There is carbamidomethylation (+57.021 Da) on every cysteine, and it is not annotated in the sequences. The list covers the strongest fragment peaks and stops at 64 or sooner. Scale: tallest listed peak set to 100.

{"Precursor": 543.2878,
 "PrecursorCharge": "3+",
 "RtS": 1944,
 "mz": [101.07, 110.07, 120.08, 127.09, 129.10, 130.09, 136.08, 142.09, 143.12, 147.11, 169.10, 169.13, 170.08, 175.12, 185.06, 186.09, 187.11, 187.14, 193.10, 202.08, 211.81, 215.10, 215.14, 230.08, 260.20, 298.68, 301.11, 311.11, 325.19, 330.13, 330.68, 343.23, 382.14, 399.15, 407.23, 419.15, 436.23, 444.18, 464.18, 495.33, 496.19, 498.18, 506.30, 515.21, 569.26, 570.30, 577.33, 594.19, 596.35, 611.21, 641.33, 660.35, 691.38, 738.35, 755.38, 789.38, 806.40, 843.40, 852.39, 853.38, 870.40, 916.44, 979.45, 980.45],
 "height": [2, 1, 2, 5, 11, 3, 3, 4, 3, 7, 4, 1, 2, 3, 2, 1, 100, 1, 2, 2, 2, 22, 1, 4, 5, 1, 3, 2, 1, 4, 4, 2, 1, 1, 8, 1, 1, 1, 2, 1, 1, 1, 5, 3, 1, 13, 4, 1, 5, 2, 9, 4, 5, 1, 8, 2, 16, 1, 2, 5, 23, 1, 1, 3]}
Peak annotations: imm Q = 101.07; a2 = 143.12; y1 = 175.12; y5-CH4SO 2+ = 298.68; y5 2+ = 330.68; b5 = 495.33; y5-CH4SO = 596.35; y5 = 660.35
Best match: GLKPVQEDTPQLM[Oxidation]R
Chance of being right: 60%
Other contenders: none in contention
Neutral mass: 1626.842 Da
Likely co-fragmented peptide: DVDNAYM[Oxidation]IK (2+, m/z 542.75): y1 = 147.11; b2 = 215.10; y2 = 260.20; b3 = 330.13; y3 = 407.23; b4 = 444.18; b5 = 515.21; y4 = 570.30; y5 = 641.33; y6 = 755.38; y7 = 870.40

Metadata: Sample: Mus musculus. Conditions of this sample: strain: T. gondii ME49 expressing GFP and luciferase; material: bone marrow-derived dendritic cells; treatment: Toxoplasma gondii infection; time: 2 h post-infection. The protease here was trypsin. Precursors were fragmented using HCD; instrument: Q Exactive HF.